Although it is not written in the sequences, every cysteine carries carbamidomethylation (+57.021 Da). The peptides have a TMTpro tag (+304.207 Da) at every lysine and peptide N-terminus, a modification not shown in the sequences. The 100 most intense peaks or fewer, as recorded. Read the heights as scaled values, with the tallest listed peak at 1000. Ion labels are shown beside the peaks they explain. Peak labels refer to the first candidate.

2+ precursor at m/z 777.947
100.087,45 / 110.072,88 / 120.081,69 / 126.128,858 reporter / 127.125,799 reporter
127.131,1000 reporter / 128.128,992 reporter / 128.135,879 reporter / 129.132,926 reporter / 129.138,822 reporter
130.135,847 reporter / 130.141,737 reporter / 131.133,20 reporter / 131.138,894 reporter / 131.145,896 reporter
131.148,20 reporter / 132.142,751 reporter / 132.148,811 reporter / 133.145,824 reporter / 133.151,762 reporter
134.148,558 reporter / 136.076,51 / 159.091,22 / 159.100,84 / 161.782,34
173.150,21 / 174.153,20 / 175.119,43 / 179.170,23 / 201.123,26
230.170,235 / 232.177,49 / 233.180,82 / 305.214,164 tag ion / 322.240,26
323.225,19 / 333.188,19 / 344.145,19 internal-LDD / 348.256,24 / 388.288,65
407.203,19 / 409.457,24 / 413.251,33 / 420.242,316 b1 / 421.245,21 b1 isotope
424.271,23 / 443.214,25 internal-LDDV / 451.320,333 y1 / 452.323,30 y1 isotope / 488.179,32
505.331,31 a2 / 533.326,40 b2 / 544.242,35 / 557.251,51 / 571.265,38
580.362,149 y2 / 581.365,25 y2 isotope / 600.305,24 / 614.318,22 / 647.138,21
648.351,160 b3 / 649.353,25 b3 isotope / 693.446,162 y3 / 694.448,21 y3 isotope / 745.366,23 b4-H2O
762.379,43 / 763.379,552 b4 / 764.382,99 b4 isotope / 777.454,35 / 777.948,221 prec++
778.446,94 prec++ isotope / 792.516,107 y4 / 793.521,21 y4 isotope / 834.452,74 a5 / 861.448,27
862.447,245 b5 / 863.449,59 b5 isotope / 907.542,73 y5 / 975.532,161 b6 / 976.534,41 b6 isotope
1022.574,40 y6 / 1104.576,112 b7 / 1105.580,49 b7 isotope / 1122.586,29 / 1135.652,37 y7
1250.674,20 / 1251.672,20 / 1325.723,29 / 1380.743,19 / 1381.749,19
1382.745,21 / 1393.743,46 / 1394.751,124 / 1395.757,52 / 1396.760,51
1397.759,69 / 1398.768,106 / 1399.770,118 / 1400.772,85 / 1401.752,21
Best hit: DLDDVLEK
Posterior probability: 99%
Mods: only the fixed ones
Share of listed intensity explained: 88%
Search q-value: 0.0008
Species: Homo sapiens

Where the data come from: The sample analysed here came from Homo sapiens. The sample: strain: PC3; fraction: 5. Peptides were generated by digestion with trypsin. For these measurements the instrument was Q Exactive and fragmentation was done by HCD.